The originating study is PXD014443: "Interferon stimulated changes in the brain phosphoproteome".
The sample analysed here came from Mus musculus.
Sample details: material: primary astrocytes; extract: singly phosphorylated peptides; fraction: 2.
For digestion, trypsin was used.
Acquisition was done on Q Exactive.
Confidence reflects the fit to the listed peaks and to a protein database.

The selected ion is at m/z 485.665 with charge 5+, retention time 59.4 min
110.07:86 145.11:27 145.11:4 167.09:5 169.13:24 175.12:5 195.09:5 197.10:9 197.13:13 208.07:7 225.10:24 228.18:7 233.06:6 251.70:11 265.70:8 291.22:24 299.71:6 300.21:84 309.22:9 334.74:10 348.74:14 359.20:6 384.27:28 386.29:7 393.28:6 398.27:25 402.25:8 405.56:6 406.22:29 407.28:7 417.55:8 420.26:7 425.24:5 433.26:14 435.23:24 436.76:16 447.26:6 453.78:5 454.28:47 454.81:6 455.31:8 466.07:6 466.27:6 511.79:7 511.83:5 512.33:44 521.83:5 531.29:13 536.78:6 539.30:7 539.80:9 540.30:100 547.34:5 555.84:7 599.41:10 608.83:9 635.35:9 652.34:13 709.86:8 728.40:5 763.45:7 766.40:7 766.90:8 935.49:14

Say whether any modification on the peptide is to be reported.
Yep: an iTRAQ 4-plex tag on the N-terminus, an iTRAQ 4-plex tag on K2, phosphorylation on S3, an iTRAQ 4-plex tag on K12 and an iTRAQ 4-plex tag on K16.

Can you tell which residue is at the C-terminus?
It is lysine (K).

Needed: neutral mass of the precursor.
Neutral mass: 2423.289 Da; formula: (m/z − 1.00728) × 5.

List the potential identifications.
(itraq4)-LK(itraq4)S(ph)PVLDSHGDK(itraq4)SQEK(itraq4), 99%

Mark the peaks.
  110.07 imm(H)
  145.11 whole tag
  167.09 internal-HG-CO
  169.13 internal-PV-CO
  195.09 internal-HG
  197.10 internal-SH-CO
  197.13 internal-PV
  225.10 internal-SH
  265.70 b_2++
  291.22 y_1
  300.21 b_3-H3PO4++
  348.74 b_4-H3PO4++
  398.27 b_5-H3PO4++
  402.25 y_2-H2O
  406.22 y_8+++
  420.26 y_2
  425.24 internal-PVLD
  435.23 y_9+++
  447.26 b_5++
  454.28 y_5++
  454.81 b_6-H3PO4++
  466.07 precursor-H3PO4^5
  466.27 precursor-H3PO4^5 13C
  511.79 y_6++
  512.33 b_7-H3PO4++
  531.29 y_3-NH3
  540.30 y_7++
  555.84 b_8-H3PO4++
  599.41 b_3-H3PO4
  608.83 y_8++
  635.35 y_4
  652.34 y_9++
  709.86 y_10++
  766.40 y_11++
  766.90 y_11++ 13C

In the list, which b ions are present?
b2 and b5.

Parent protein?
Protein prune homolog 2 (Prune2, Q52KR3), residues 1874 to 1889.